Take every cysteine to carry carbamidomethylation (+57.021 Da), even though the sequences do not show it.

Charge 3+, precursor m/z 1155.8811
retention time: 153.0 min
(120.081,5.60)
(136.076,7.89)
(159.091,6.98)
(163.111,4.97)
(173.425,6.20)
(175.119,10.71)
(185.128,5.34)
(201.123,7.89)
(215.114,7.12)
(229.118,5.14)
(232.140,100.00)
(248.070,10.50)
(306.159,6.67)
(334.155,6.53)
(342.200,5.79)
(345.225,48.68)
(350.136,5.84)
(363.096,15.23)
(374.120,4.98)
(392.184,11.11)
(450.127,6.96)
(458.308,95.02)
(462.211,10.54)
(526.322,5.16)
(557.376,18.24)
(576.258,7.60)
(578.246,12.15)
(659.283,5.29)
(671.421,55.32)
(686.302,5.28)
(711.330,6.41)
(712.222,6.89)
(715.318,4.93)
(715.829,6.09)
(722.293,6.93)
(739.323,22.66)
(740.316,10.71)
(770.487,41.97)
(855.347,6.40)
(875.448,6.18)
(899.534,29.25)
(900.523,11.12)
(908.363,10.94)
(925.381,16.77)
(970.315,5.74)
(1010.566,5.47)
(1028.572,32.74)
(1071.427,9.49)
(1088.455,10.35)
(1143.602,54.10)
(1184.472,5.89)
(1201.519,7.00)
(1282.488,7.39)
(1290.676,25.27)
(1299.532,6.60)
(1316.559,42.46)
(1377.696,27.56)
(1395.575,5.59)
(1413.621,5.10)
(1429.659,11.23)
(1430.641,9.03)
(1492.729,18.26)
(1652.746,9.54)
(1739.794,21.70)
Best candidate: WFQNYGEYLDILAISCDSFDEEVNVLIGR
Confidence in the match: secure, 99%
PTMs: only the fixed ones
Elemental formula: C157H229N37O50S
Calculated monoisotopic mass: 3464.6235 Da
Bond coverage: 24 of 28
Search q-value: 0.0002
From protein: S-adenosylmethionine-dependent nucleotide dehydratase RSAD2 (RSAD2, Q8WXG1)
Position in protein: 165-193
Species: Homo sapiens
Observed mass: 3464.621 Da
Stretches of unproven order: W1-F2, G6-E7, L12-I14
Peaks accounted for:
y1: 175.119
y2: 232.140
y3: 345.225
y4: 458.308
y5: 557.376
y6: 671.421
y7: 770.487
y8: 899.534
y9: 1028.572
y10: 1143.602
y11: 1290.676
y12: 1377.696
y13: 1492.729
y14: 1652.746
y15: 1739.794
b2: 334.155
b3: 462.211
b4: 576.258
b5: 739.323
b7: 925.381
b8: 1088.455
b9: 1201.519
b10: 1316.559
b11: 1429.659
y2-NH3: 215.114
y9-H2O: 1010.566
b5-NH3: 722.293
b7-NH3: 908.363
b8-NH3: 1071.427
b10-NH3: 1299.532
a2: 306.159
a5: 711.330
LA internal: 185.128
IS internal: 201.123
LD internal: 229.118
SC internal: 248.070
LDI internal: 342.200
YGE internal: 350.136
SCD internal: 363.096
DEE internal: 374.120
YLD internal: 392.184
SCDS internal: 450.127
immonium F: 120.081
immonium Y: 136.076
immonium W: 159.091

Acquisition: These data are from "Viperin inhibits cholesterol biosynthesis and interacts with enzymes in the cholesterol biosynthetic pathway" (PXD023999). The biological source of the sample is Homo sapiens. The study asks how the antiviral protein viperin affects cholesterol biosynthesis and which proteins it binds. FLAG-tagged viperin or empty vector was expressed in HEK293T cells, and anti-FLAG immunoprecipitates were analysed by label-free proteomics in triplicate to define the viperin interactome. Recorded for this sample: strain: HEK293T; material: cells; genotype: 3x-FLAG-viperin overexpression; treatment: anti-FLAG pull-down; extract: anti-FLAG immunoprecipitation. Protein digestion was performed with trypsin. Run on Orbitrap Fusion, fragmented with HCD.